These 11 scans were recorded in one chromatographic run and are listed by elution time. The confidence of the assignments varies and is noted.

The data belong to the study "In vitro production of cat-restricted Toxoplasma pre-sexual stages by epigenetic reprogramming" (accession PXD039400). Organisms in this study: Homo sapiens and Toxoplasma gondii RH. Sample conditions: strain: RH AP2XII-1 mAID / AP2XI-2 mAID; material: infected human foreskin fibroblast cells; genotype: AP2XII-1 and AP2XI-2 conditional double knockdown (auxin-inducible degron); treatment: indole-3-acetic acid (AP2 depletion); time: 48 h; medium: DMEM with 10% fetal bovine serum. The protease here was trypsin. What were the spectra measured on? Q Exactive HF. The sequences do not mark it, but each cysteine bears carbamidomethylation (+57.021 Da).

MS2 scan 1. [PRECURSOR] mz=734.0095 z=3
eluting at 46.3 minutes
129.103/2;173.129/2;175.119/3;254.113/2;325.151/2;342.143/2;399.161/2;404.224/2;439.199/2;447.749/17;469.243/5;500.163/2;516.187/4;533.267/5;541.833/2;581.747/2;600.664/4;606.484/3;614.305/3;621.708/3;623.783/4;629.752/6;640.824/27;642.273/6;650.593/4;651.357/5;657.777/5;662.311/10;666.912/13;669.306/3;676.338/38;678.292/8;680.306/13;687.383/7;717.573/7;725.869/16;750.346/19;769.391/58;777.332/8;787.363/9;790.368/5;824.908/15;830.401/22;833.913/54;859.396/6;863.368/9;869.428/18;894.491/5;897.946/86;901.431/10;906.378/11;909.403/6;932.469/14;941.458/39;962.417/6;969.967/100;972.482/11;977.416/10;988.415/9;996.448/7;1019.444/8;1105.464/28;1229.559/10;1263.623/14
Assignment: GGM(ox)GSGAESVAPSSDSRPEHLR
P(correct): 0.99
Explained intensity: 60%
Species: Toxoplasma gondii
Residues whose order the peaks leave open: G1-M3, P12-D15, S16-R17, P18-L21
Labelled peaks: y1 +R = 175.119, y5 = 651.357, y7 +SR = 894.491, y7^2+ = 447.749, y11^2+ = 640.824, y12^2+ +A = 676.338, y13^2+ +V = 725.869, y14^2+ +S = 769.391, y15^2+ +E = 833.913, y16^2+ +A = 869.428, y17^2+ +G = 897.946, y18^2+ +S = 941.458, y19^2+ +G = 969.967, y11-17 = 1263.623, y15-18^2+ = 824.908, b5-64 = 342.143, b6-64 = 399.161, b7-18 = 516.187

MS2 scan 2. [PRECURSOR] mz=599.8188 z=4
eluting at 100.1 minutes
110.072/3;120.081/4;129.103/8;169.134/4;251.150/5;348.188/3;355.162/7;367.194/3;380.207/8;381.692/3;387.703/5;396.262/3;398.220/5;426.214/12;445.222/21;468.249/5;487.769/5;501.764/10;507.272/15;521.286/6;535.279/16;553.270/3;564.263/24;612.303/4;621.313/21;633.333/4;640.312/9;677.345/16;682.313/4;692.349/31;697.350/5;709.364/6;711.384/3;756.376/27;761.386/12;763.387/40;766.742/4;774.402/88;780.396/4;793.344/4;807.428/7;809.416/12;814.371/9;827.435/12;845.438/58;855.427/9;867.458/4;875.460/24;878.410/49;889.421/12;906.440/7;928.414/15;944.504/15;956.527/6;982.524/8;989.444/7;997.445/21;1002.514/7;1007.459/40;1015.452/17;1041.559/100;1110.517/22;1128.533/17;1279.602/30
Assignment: VGFETIHENSIKPVAPLSENSK
P(correct): 0.90
Explained intensity: 39%
Species: Toxoplasma gondii
Residues whose order the peaks leave open: V1-E4, T5-I6, H7-K12, S18-E19, N20-K22
Labelled peaks: y3 +NSK = 348.188, y5 +SE = 564.263, y6 +L = 677.345, y7 +P = 774.402, y7^2+ = 387.703, y8 +A = 845.438, y9 +V = 944.504, y10 +P = 1041.559, y10^2+ = 521.286, y16^2+ = 875.460, y18^2+ +TI = 982.524, y8-18 = 827.435, a2 = 129.103, int KPVA = 396.262, Imm-H = 110.072, Imm-F = 120.081
Probable second peptide in the scan: HLFHPEQLISGKEDAANNFAR/4 at m/z 599.31, with b2 = 251.150, b3 = 398.220, b4 = 535.279, y5 = 621.313, y6 = 692.349, y7 = 763.387, y8 = 878.410, b8 = 1002.514, y9 = 1007.459, y12 = 1279.602

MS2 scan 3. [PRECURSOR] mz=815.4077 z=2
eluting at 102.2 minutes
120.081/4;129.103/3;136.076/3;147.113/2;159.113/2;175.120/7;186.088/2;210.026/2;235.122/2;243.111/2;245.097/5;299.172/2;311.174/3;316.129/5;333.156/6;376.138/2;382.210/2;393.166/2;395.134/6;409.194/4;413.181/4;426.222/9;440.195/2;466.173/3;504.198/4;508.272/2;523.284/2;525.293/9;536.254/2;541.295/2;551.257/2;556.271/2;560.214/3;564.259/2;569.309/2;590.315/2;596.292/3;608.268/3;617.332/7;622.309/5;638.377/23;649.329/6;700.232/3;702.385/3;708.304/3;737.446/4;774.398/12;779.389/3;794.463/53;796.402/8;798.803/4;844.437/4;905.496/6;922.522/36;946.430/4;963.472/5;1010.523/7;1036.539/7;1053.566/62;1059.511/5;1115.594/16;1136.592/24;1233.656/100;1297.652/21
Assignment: QGFPM(ox)MQGVLVNHR
P(correct): 0.99
Explained intensity: 71%
Species: Toxoplasma gondii
Residues whose order the peaks leave open: Q1-G2, P4-M5, N12-H13
Labelled peaks: y1 +R = 175.120, y3 +NH = 426.222, y4 +V = 525.293, y5 +L = 638.377, y6 +V = 737.446, y7 +G = 794.463, y8 +Q = 922.522, y9 +M = 1053.566, y11 +PM(ox) = 1297.652, y11^2+ = 649.329, b2 +QG = 186.088, b3 +F = 333.156, y3-17 = 409.194, y4-17 = 508.272, y8-17 = 905.496, y9-17 = 1036.539, y11-64 = 1233.656, y11-64^2+ = 617.332, b3-17 = 316.129, b4-17 = 413.181, b5-17 = 560.214, int PM(ox) = 245.097, int PM(ox)M = 376.138, int PM(ox)MQ = 504.198, Imm-F = 120.081

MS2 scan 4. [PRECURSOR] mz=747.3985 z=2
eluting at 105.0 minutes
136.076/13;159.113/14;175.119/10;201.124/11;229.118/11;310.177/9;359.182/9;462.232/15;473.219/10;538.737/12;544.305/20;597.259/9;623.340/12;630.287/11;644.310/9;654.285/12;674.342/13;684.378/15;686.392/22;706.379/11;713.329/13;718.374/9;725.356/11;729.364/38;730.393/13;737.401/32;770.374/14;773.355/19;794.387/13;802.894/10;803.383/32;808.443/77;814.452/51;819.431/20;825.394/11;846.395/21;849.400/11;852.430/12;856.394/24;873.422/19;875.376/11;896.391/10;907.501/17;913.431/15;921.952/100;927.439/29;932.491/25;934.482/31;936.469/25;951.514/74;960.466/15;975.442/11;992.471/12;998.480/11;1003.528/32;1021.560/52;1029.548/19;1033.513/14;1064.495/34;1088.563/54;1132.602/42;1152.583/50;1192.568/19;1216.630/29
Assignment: EVLMNVATTTISSK
P(correct): 0.90
Explained intensity: 20%
Species: Toxoplasma gondii
Residues whose order the peaks leave open: E1-V2, T8-K14
Labelled peaks: y7 = 737.401, y8 +A = 808.443, y9 +V = 907.501, y10 +N = 1021.560, y11 +M = 1152.583, b2 +EV = 229.118, y10-18 = 1003.528, a2 = 201.124

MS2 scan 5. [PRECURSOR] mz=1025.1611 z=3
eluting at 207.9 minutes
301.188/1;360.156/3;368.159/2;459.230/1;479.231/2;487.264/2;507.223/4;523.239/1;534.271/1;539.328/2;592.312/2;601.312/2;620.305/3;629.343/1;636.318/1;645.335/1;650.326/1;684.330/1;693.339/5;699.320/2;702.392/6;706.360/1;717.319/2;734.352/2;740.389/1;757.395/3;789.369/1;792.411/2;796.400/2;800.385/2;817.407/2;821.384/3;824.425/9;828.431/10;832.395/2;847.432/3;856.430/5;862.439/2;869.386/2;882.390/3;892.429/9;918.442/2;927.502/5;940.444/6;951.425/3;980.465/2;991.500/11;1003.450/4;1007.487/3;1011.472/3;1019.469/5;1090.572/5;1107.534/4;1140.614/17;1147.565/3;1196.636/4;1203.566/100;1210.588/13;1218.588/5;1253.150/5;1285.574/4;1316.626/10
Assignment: QQQMAGGQHNFGGLGTWAGGVVAQGLSGM(ox)GR
P(correct): 0.60
Labelled peaks: y5 = 523.239, y6 +L = 636.318, y7 +G = 693.339, y8 +Q = 821.384, y9 +A = 892.429, y10 +V = 991.500, y11 +V = 1090.572, y5-64 = 459.230, y7-64 = 629.343, y8-64 = 757.395, y9-64 = 828.431, y10-64 = 927.502, y13-64 = 1140.614, b3-17 = 368.159, b25-18^2+ = 1210.588, parent-17^3+ = 1019.469
Probable second peptide in the scan: NLPFDFLPSGTSESAPSQR/2 at m/z 1025.50, with y4 = 487.264, y6 = 645.335, b6 = 734.352, y12 = 1203.566

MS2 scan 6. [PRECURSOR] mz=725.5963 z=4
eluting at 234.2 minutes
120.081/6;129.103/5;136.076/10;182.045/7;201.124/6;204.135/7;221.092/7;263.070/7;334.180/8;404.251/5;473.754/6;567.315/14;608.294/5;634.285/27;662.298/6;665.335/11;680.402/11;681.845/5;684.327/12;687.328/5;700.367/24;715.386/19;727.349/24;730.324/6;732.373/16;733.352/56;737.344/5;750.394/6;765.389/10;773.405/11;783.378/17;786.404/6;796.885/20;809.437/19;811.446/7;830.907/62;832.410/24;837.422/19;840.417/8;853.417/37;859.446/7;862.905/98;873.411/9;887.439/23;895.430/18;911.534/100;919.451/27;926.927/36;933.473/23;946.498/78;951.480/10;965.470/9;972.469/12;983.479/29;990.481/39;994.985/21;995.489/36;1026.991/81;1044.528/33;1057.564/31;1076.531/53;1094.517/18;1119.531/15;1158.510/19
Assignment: DM(ox)TDLGVVSLEMETHQIFHLM(ox)HQR
P(correct): 0.90
Explained intensity: 27%
Species: Toxoplasma gondii
Residues whose order the peaks leave open: D1-M2, T3-V7, E11-M12, H15-F18, L20-R24
Labelled peaks: y5 = 700.367, y6 +H = 837.422, y10^2+ = 681.845, y11^2+ +T = 732.373, y12^2+ +E = 796.885, y14^2+ +EM = 926.927, y15^2+ +L = 983.479, y16^2+ +S = 1026.991, y17^2+ +V = 1076.531, b2 +DM(ox) = 263.070, y13-18^2+ = 853.417, y15-64^2+ = 951.480, y17-64^2+ = 1044.528, Imm-F = 120.081
Probable second peptide in the scan: YGIICM(ox)EDLIHEIYTVGK/3 at m/z 724.02, with y2 = 204.135, b2 = 221.092, b3 = 334.180, y4 = 404.251, y5 = 567.315, y6 = 680.402, y7 = 809.437, y8 = 946.498

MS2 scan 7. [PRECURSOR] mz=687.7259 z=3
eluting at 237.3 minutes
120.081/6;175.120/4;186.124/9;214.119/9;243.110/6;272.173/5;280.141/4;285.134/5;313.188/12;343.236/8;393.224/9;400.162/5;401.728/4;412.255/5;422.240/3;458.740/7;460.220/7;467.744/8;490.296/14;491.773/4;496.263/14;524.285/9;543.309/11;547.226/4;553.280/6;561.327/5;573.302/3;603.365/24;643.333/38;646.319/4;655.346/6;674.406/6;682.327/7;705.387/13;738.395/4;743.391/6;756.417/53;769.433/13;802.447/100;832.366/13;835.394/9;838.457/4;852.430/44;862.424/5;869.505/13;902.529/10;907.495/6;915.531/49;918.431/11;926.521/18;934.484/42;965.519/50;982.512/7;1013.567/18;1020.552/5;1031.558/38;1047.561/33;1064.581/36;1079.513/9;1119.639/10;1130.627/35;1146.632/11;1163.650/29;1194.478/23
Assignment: AAHLPLPSM(ox)LVLPSQFPVK
P(correct): 0.99
Explained intensity: 37%
Species: Toxoplasma gondii
Residues whose order the peaks leave open: A1-H3, P5-L6, P7-M9, S14-Q15, P17-K19
Labelled peaks: y3 +PVK = 343.236, y4 +F = 490.296, y6 +SQ = 705.387, y7 +P = 802.447, y7^2+ = 401.728, y8 +L = 915.531, b3 +AAH = 280.141, b4 +L = 393.224, b6 +PL = 603.365, b9 +PSM(ox) = 934.484, b9^2+ = 467.744, b10 +L = 1047.561, b10^2+ = 524.285, b11 +V = 1146.632, b8-18 = 769.433, b9-18^2+ = 458.740, int PSQF = 460.220, int PLPSM(ox)L = 655.346, Imm-F = 120.081
Probable second peptide in the scan: NQVEDLLATLEK/2 at m/z 686.87, with b2 = 243.110, y5 = 561.327, y6 = 674.406, y9 = 1031.558, y10 = 1130.627

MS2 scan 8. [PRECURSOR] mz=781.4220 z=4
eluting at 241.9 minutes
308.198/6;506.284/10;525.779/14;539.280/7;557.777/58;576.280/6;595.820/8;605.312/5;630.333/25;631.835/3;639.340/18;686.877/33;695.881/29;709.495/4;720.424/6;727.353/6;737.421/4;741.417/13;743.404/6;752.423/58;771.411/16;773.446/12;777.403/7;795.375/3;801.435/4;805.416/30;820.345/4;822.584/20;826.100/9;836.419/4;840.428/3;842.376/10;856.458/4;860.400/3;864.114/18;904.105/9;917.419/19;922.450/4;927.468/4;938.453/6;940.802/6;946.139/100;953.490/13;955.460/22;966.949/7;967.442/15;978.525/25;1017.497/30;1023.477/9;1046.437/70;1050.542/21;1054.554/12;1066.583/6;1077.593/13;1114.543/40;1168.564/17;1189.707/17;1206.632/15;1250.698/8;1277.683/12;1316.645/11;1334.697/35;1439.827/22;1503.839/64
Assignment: KPPM(ox)TAGHLQLSLLPPLPTPPDPATLM(ox)EK
P(correct): 0.90
Explained intensity: 42%
Species: Toxoplasma gondii
Residues whose order the peaks leave open: K1-H8, L9-Q10, P15-T19, P21-D22, P23-K29
Labelled peaks: y7 = 805.416, y9 +PD = 1017.497, y10 +P = 1114.543, y10^2+ = 557.777, b8 = 836.419, b10^2+ +LQ = 539.280, b11^2+ +L = 595.820, b12 +S = 1277.683, b12^2+ = 639.340, b13^2+ +L = 695.881, b14 +L = 1503.839, b14^2+ = 752.423, y7-64 = 741.417, y9-64 = 953.490, y10-64^2+ = 525.779, b12-18^2+ = 630.333, b13-18^2+ = 686.877, int LPP = 308.198

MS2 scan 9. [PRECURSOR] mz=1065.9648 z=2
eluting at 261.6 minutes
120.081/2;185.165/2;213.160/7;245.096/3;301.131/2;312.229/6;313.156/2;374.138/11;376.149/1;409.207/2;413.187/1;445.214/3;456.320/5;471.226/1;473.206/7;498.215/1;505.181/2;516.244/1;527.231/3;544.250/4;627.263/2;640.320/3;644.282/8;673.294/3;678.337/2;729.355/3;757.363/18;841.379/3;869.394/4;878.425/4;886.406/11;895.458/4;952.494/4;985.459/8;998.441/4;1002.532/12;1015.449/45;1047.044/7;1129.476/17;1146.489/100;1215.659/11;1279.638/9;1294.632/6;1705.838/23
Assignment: HYNTQIEEMPM(ox)EVAEFF
P(correct): 0.90
Explained intensity: 56%
Species: Toxoplasma gondii
Residues whose order the peaks leave open: H1-Y2, N3-Q5, P10-E15
Labelled peaks: y2 +FF = 313.156, b2 +HY = 301.131, b5 +NTQ = 644.282, b6 +I = 757.363, b7 +E = 886.406, b8 +E = 1015.449, b9 +M = 1146.489, b4-18 = 498.215, int PM(ox) = 245.096, int PM(ox)E = 374.138, int PM(ox)EV = 473.206, int EMPM(ox) = 505.181, Imm-F = 120.081

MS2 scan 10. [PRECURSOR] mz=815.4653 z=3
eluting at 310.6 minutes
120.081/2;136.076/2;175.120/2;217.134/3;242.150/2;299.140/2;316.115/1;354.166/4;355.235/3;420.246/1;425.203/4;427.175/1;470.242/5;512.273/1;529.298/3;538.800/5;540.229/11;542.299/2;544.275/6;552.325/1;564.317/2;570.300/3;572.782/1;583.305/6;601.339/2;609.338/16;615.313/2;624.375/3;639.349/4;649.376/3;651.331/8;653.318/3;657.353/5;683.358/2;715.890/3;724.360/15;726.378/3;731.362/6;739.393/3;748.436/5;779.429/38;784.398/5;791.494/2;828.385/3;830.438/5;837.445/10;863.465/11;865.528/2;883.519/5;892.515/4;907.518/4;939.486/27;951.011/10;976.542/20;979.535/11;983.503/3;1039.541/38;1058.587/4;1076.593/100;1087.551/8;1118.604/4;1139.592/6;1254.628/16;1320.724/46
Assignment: ILQISSLAGLQPFPSLPVYSSVK
P(correct): 0.90
Explained intensity: 46%
Species: Toxoplasma gondii
Residues whose order the peaks leave open: I1-Q3, I4-G9, L10-Q11, P12-F13, P17-V18, S20-K23
Labelled peaks: y4 = 420.246, y5 +Y = 583.305, y7 +PV = 779.429, y8 +L = 892.515, y9 +S = 979.535, y10 +P = 1076.593, y10^2+ = 538.800, y12 +PF = 1320.724, b3 +ILQ = 355.235, b9 = 883.519, y10-18 = 1058.587, y13-18^2+ = 715.890, b6-18 = 624.375, b9-18 = 865.528, int LQ = 242.150, int QPFP = 470.242, int PFPSL = 542.299, int PFPSLP = 639.349, Imm-F = 120.081, Imm-Y = 136.076

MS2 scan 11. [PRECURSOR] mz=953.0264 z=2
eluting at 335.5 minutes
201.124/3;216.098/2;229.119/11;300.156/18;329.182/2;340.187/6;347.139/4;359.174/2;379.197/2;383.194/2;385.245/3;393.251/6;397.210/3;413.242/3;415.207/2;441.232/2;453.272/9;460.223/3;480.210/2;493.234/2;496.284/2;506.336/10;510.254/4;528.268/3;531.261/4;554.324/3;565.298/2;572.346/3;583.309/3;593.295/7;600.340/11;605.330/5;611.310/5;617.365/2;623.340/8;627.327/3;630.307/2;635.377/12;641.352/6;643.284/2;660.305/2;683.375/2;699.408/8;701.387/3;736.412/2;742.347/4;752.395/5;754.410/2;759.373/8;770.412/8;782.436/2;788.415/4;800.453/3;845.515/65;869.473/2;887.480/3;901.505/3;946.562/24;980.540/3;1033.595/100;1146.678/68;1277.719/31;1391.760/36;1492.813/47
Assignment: VEALTNMISTPIELFVK
P(correct): 0.99
Explained intensity: 81%
Species: Toxoplasma gondii
Residues whose order the peaks leave open: V1-E2, P11-I12, F15-K17
Labelled peaks: y3 +FVK = 393.251, y4 +L = 506.336, y5 +E = 635.377, y7 +PI = 845.515, y8 +T = 946.562, y9 +S = 1033.595, y10 +I = 1146.678, y11 +M = 1277.719, y12 +N = 1391.760, y13 +T = 1492.813, b2 +VE = 229.119, b3 +A = 300.156, b4 +L = 413.242, b7 +TNM = 759.373, y5-18 = 617.365, b6-17 = 611.310, b7-17 = 742.347, a2 = 201.124, a4 = 385.245, int TN = 216.098, int LTN = 329.182, int PIE = 340.187, int TNM = 347.139, int NMI = 359.174, int TPIE = 441.232, int PIEL = 453.272, int LTNM = 460.223, int PIELF = 600.340, int PIELFV = 699.408